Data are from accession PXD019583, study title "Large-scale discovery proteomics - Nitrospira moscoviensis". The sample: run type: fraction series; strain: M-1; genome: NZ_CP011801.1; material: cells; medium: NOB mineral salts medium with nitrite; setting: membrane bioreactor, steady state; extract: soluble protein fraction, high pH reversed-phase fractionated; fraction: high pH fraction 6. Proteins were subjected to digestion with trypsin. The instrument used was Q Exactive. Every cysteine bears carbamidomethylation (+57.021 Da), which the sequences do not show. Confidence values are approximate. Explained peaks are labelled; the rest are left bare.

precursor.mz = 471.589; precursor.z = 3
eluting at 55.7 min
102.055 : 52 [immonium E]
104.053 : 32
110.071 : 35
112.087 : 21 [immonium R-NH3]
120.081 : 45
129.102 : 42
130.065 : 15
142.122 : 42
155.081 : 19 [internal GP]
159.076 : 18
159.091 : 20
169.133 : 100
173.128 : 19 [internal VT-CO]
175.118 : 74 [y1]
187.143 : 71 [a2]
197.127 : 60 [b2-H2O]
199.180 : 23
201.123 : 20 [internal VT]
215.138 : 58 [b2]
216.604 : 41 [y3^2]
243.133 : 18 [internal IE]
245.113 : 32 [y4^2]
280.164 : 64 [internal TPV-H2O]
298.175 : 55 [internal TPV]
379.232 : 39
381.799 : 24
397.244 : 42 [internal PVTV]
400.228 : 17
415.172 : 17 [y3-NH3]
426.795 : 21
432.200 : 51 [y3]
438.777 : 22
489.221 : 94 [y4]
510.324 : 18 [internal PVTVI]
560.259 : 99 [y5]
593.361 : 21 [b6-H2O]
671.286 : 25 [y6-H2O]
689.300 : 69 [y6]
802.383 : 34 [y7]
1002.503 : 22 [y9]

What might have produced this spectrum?
1. LTPVTVIEAGPCR [0.99]

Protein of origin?
Large ribosomal subunit protein uL3 (rplC, A0A0K2G9U3), residues 21 to 33.